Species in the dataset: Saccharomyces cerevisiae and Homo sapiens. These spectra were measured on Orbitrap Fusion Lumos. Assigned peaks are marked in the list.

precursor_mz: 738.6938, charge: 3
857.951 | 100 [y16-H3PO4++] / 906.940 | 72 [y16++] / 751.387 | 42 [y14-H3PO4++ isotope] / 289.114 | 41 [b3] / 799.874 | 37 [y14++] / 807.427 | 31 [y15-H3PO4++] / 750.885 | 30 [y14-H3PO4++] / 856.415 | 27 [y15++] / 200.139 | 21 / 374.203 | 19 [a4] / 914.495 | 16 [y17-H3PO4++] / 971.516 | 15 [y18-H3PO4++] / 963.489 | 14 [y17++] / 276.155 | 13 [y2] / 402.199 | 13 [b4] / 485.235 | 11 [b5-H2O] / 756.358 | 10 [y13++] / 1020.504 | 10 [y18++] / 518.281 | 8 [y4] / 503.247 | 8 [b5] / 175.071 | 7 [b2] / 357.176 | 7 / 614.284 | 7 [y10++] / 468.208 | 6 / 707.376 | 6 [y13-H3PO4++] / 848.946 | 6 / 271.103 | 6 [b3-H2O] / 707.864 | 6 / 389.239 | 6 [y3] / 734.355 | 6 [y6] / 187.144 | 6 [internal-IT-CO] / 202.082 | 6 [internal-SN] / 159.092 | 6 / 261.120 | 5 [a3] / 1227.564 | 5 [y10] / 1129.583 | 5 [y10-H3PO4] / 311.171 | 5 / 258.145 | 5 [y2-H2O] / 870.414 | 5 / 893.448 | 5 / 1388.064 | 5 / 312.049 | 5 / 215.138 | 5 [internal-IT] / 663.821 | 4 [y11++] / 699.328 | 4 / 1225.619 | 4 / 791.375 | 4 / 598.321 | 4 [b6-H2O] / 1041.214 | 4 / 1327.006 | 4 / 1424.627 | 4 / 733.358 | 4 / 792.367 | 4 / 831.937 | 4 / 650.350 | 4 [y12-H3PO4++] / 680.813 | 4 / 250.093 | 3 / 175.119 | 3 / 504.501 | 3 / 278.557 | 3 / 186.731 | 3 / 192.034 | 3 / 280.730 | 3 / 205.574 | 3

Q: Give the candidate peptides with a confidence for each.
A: SSNITISNAVGRLS[+79.9663]SEEIEK
Chance of being right: 0.90
Not ruled out: SSNITISNAVGRLSS[+79.9663]EEIEK 0.05

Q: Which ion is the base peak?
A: What appears at m/z 857.951 is y16-H3PO4++, namely the last 16 residues (TISNAVGRLSSEEIEK), charge 2+ after loss of phosphoric acid.

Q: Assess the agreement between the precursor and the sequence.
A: Referenced to the computed m/z of 738.6932, the error is +0.9 ppm.

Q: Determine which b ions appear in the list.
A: b2, b3, b4 and b5.